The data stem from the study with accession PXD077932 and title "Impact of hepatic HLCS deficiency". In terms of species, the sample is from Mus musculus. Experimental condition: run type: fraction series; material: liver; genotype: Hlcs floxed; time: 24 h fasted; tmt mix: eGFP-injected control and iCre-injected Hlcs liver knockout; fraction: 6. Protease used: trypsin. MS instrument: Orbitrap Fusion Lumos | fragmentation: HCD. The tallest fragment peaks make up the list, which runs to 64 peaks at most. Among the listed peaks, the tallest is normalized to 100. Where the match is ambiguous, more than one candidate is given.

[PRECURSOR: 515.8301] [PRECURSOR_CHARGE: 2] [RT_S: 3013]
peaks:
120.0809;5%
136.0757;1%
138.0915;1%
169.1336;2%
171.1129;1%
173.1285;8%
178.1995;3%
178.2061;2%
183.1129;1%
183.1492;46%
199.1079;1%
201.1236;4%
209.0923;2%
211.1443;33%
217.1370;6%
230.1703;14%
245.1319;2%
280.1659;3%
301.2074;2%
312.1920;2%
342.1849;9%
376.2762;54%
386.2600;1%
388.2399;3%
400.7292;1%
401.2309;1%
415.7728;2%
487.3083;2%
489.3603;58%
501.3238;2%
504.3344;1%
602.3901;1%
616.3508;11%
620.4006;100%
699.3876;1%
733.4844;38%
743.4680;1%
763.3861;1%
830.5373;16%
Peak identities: y1+ (376.28), y2+ (489.36), y3+ (620.40), y4+ (733.48), y5+ (830.54), y5++ (415.77), b2+ (201.12), y3-H2O+ (602.39), b2-H2O+ (183.11), b3-H2O+ (280.17), a2+ (173.13), int. TP-CO (171.11), int. PL-CO (183.15), int. TP (199.11), int. PL (211.14), int. LM-CO (217.14), int. LM (245.13), int. TPL (312.19), int. PLM (342.18), whole tag (230.17)
Peptide matches:
1. VTPLMIK(tmt) (firm, 98%)
PTMs: a TMT 6/10/11-plex tag on K7
Elemental formula: C45[13C]4H88N9[15N]O11S
Calculated monoisotopic mass: 1029.6459 Da
Matched intensity: 90%
Cleavages seen: 5 of 6
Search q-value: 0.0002
Stretches of unproven order: V1-T2